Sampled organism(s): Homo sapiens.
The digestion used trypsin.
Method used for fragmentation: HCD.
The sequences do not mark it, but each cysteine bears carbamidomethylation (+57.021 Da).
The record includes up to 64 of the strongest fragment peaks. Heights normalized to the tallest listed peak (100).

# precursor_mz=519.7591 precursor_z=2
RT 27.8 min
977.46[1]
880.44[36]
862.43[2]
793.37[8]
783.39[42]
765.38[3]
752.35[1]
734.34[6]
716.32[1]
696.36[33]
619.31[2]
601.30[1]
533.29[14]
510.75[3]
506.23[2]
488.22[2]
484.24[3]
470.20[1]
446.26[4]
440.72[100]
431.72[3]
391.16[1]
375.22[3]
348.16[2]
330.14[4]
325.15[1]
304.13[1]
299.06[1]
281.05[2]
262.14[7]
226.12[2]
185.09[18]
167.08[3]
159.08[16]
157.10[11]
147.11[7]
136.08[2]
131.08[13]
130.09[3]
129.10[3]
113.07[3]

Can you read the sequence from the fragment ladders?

Precursor record: m/z 519.7591 | charge 2+ | neutral mass 1037.504 Da.

y series, C-terminal end first, starting from the mass of water plus a proton (19.018):
y1 147.11: +128.09 = K
y2 262.14: +115.03 = D
y3 375.22: +113.08 = L/I
y4 446.26: +71.04 = A
y5 533.29: +87.03 = S
y6 696.36: +163.07 = Y
y7 783.39: +87.03 = S
y8 880.44: +97.05 = P
Mass difference, last y ion to MH+: 158.07 = tentatively A + S, or G + T, order unknown

b fragments, read from the N-terminus, starting with one proton (1.007):
b2 159.08: +158.07 = tentatively A + S, or G + T, order unknown
b(n) 506.23: +347.15 = a gap that this step does not resolve

Sequence with mass gaps: <gap 158.07>PSYSALDK. I and L are not distinguished.

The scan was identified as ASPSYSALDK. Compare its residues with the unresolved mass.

AS weighs 158.069, for the gap of 158.07.
Calculated mass 1037.503 Da; observed 1037.504 Da.

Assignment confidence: near certain
Interpreted peaks: 129.10 y1-H2O; 130.09 y1-NH3; 131.08 a2; 136.08 Y immonium; 147.11 y1; 157.10 int(SP-CO); 159.08 b2; 167.08 int(SP-H2O); 185.09 int(SP); 262.14 y2; 325.15 b4-H2O; 330.14 int(PSY-H2O); 348.16 int(PSY); 375.22 y3; 431.72 y8-H2O 2+; 440.72 y8 2+; 446.26 y4; 484.24 y9 2+; 488.22 b5-H2O; 506.23 b5; 510.75 p-H2O 2+; 533.29 y5; 619.31 int(PSYSAL); 696.36 y6; 765.38 y7-H2O; 783.39 y7; 862.43 y8-H2O; 880.44 y8